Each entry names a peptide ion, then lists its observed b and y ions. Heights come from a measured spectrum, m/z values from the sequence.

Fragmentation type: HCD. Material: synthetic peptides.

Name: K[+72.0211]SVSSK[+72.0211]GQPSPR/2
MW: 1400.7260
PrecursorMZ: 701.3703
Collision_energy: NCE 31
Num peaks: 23
175.119 64 y1
272.172 31 y2
288.155 54 b2
321.172 1 y6²⁺
359.204 14 y3
387.224 63 b3
456.257 100 y4
464.746 7 y8²⁺
474.256 20 b4
557.796 4 y10²⁺
561.288 2 b5
584.315 20 y5
601.312 12 y11²⁺
614.314 2 b11²⁺
641.337 55 y6
761.404 1 b6
841.453 24 y7
928.485 43 y8
946.484 16 b8
1015.517 75 y9
1114.585 42 y10
1201.617 28 y11
1227.622 3 b11

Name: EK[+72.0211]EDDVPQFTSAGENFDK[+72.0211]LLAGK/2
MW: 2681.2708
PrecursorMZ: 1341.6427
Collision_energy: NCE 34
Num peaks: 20
147.113 13 y1
204.134 34 y2
275.171 46 y3
330.166 83 b2
388.255 51 y4
459.209 27 b3
501.340 17 y5
689.262 42 b5
701.456 50 y6
788.331 26 b6
816.483 14 y7
947.981 21 y17²⁺
1077.594 22 y9
1206.636 17 y10
1263.658 53 y11
1334.695 24 y12
1421.727 34 y13
1522.775 26 y14
1669.843 14 y15
1894.954 100 y17

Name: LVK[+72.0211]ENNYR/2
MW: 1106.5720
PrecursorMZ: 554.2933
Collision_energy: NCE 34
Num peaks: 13
175.119 10 y1
213.160 8 b2
338.182 4 y2
348.159 1 y5²⁺
413.276 4 b3
448.217 14 y6²⁺
452.225 3 y3
497.751 5 y7²⁺
542.318 1 b4
566.268 23 y4
695.311 48 y5
895.427 100 y6
994.495 13 y7

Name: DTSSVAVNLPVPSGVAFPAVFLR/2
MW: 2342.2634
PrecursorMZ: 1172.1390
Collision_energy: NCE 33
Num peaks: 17
175.119 11 y1
217.082 4 b2
288.203 3 y2
435.271 3 y3
490.214 3 b5
561.251 11 b6
702.430 18 y6
849.498 5 y7
887.447 9 b9
920.535 5 y8
1076.625 5 y10
1260.710 50 y12
1359.778 4 y13
1456.831 100 y14
1569.915 10 y15
1683.958 19 y16
1783.026 4 y17

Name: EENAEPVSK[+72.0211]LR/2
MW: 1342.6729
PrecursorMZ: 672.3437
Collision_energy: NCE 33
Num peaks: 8
175.119 55 y1
259.092 17 b2
288.203 13 y2
373.135 8 b3
488.319 7 y3
575.351 15 y4
771.472 100 y6
900.515 12 y7

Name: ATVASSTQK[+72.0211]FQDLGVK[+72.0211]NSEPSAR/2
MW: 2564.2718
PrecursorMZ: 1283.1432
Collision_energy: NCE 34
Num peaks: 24
173.092 3 b2
175.119 12 y1
246.156 4 y2
272.160 11 b3
333.188 3 y3
343.198 8 b4
430.241 100 y4
517.262 6 b6
559.283 13 y5
646.315 21 y6
746.368 4 b8
760.358 35 y7
910.463 3 y15²⁺
946.484 9 b9
960.474 62 y8
960.489 62 b17²⁺
1059.543 15 y9
1116.564 69 y10
1229.648 42 y11
1344.675 33 y12
1472.734 31 y13
1619.802 46 y14
1819.918 14 y15
1947.977 3 y16

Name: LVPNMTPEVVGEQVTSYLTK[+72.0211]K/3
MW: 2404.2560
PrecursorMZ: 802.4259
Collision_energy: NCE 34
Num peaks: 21
147.113 13 y1
213.160 15 b2
347.229 36 y2
448.277 45 y3
555.296 3 b5
561.361 26 y4
656.344 10 b6
724.424 22 y5
811.456 41 y6
875.467 4 y15²⁺
882.439 3 b8
912.504 100 y7
981.507 9 b9
1011.572 41 y8
1080.576 3 b10
1139.631 13 y9
1268.673 5 y10
1325.695 27 y11
1424.763 6 y12
1523.832 2 y13
1749.927 6 y15

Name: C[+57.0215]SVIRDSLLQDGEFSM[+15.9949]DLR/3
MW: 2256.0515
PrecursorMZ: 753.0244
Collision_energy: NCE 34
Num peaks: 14
175.119 66 y1
288.203 100 y2
392.687 3 y6²⁺
403.230 11 y3
460.222 4 b4
550.265 12 y4
637.297 53 y5
784.366 38 y6
913.408 17 y7
970.430 34 y8
1005.502 4 y17²⁺
1085.457 36 y9
1213.515 12 y10
1344.658 11 b12

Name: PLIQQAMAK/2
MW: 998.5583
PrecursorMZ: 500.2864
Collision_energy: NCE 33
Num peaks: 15
147.113 28 y1
211.144 82 b2
218.150 22 y2
324.228 10 b3
338.676 2 y6²⁺
349.190 15 y3
420.228 25 y4
452.287 8 b4
548.286 24 y5
580.345 7 b5
651.382 14 b6
676.345 44 y6
782.423 3 b7
789.429 100 y7
902.513 45 y8

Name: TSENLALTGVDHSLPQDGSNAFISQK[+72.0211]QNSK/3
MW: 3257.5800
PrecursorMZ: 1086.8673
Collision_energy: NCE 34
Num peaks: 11
147.113 13 y1
189.087 11 b2
348.188 25 y3
476.246 18 y4
676.362 25 y5
891.453 100 y7
1004.537 43 y8
1151.605 41 y9
1438.717 18 b14
1480.739 27 y13
1820.877 26 y16

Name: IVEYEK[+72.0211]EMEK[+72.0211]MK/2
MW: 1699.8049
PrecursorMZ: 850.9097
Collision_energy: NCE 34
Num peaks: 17
147.113 21 y1
213.160 100 b2
278.153 28 y2
342.202 39 b3
478.269 64 y3
505.266 3 b4
534.259 6 y7²⁺
607.312 43 y4
634.308 2 b5
738.352 57 y5
867.395 60 y6
963.467 3 b7
1067.511 60 y7
1196.554 38 y8
1359.617 39 y9
1488.660 34 y10
1587.728 6 y11

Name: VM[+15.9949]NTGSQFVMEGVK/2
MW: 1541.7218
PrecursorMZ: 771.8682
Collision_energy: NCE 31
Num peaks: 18
147.113 100 y1
246.181 6 y2
247.111 74 b2
303.203 13 y3
432.245 15 y4
462.202 2 b4
469.244 1 y8²⁺
519.223 1 b5
541.271 1 y10²⁺
563.286 24 y5
662.354 7 y6
809.423 13 y7
937.481 8 y8
980.451 1 b9
1024.513 2 y9
1081.535 11 y10
1182.582 3 y11
1296.625 13 y12

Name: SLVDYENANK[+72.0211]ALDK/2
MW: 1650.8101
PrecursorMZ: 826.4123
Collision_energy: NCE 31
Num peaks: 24
147.113 15 y1
201.123 100 b2
262.140 21 y2
300.192 11 b3
375.224 10 y3
415.219 15 b4
446.261 21 y4
473.254 1 y8²⁺
578.282 2 b5
619.307 3 y10²⁺
646.377 8 y5
676.820 1 y11²⁺
726.354 2 y12²⁺
760.420 15 y6
821.368 4 b7
831.457 12 y7
892.405 1 b8
945.500 29 y8
1006.448 1 b9
1074.543 23 y9
1206.564 2 b10
1237.606 13 y10
1352.633 26 y11
1451.701 6 y12

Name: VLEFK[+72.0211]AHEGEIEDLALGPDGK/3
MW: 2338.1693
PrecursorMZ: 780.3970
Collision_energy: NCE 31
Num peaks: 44
147.113 33 y1
204.134 43 y2
208.611 1 y4²⁺
213.160 69 b2
319.161 7 y3
329.182 8 y7²⁺
342.202 21 b3
345.197 2 b5²⁺
416.214 39 y4
443.237 1 y9²⁺
449.245 1 b7²⁺
473.235 100 y5
489.271 3 b4
542.277 4 b9²⁺
564.301 2 y11²⁺
586.320 55 y6
606.798 16 b10²⁺
657.357 49 y7
727.862 9 b12²⁺
760.424 16 b6
785.375 16 b13²⁺
790.384 25 y15²⁺
825.902 14 y16²⁺
841.917 3 b14²⁺
885.468 15 y9
897.483 5 b7
925.960 23 y17²⁺
933.978 6 b16²⁺
962.489 2 b17²⁺
999.494 23 y18²⁺
1011.015 2 b18²⁺
1014.510 17 y10
1026.526 2 b8
1064.016 77 y19²⁺
1068.528 3 b19²⁺
1097.039 1 b20²⁺
1120.558 14 y20²⁺
1127.594 2 y11
1212.589 6 b10
1256.637 2 y12
1313.658 18 y13
1442.701 13 y14
1569.743 6 b13
1579.760 8 y15